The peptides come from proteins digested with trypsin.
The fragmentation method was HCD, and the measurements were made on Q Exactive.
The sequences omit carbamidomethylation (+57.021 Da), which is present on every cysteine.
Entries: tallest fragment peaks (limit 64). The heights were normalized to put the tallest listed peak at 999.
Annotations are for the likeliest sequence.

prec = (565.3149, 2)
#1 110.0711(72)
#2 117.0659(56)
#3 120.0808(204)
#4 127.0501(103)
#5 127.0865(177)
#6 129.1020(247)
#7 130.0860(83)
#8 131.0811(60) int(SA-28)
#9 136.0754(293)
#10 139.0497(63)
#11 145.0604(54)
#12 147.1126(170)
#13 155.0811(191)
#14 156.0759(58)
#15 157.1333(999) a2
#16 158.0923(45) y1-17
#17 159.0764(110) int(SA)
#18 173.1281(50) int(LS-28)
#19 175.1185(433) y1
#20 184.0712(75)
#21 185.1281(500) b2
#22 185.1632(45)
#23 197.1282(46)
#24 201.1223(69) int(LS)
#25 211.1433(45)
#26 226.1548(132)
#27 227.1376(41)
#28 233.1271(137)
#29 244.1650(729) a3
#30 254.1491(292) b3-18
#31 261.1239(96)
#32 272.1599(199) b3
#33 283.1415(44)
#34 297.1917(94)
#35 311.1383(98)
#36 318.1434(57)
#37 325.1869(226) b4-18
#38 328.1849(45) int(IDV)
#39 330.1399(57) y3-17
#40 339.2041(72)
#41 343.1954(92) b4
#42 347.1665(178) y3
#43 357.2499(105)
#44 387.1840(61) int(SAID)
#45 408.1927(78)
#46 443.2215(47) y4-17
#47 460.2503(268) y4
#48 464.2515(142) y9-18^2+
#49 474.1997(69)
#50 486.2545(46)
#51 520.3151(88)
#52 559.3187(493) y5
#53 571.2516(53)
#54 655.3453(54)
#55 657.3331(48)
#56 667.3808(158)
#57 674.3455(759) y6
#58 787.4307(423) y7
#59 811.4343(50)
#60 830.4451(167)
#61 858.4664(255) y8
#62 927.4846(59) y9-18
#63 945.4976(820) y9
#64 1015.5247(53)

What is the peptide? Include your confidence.
ALSAIDVIGDR
Assignment confidence: 99%
Alternative assignments: nothing close

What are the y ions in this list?
y1, y3, y4, y5, y6, y7, y8 and y9.

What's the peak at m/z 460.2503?
The identity of the m/z 460.2503 peak is y4: the last 4 residues (IGDR), charge 1+.

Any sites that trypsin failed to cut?
No, none.

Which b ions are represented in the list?
b2, b3 and b4.